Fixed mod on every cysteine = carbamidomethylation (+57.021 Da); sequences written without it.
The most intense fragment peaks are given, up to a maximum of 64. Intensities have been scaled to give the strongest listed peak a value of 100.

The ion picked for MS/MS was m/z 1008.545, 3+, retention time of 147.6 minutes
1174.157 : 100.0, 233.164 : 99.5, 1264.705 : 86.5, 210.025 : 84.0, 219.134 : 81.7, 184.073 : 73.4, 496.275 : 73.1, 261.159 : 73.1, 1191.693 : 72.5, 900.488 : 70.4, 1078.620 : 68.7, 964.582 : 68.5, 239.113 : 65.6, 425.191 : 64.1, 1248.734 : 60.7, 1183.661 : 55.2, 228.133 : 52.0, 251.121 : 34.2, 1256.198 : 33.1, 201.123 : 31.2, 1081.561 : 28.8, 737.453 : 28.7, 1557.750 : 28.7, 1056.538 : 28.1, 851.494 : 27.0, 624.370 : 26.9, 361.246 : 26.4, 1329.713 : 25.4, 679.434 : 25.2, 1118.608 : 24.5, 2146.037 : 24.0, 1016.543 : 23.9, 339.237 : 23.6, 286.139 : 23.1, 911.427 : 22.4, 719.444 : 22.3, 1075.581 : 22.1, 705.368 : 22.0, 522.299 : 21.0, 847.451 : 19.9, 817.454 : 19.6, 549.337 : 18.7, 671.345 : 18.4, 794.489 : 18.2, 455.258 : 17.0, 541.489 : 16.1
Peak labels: {"201.12": "y2-H2O", "219.13": "y2", "228.13": "int. IN", "233.16": "int. FL-CO", "261.16": "int. FL", "286.14": "b3", "339.24": "int. PIK", "455.26": "int. INLN", "496.28": "b5", "624.37": "b6", "719.44": "b7-H2O", "737.45": "b7", "851.49": "b8", "964.58": "b9", "1078.62": "b10", "1174.16": "b22-NH3++", "1191.69": "b11", "1248.73": "b12", "1329.71": "b24++"}
Rank 1: IGDPIKINLNLGPTPIQIHDLTYMFLS
Confidence: 0.90
Modifications: none
Chemical formula: C140H223N33O39S
Monoisotopic mass: 3022.6202 Da
Share of listed intensity explained: 50%
Bond coverage: 11 of 26
Neutral mass: 3022.613 Da
Cleavage: one end was not made by the enzyme
Order not shown by the fragments: I1-D3, P4-I5, P13-M24, L26-S27

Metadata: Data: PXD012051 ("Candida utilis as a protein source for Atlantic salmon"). The sample comes from Salmo salar. The sample: material: blood plasma. Protein digestion was performed with trypsin. Acquisition was done on Q Exactive.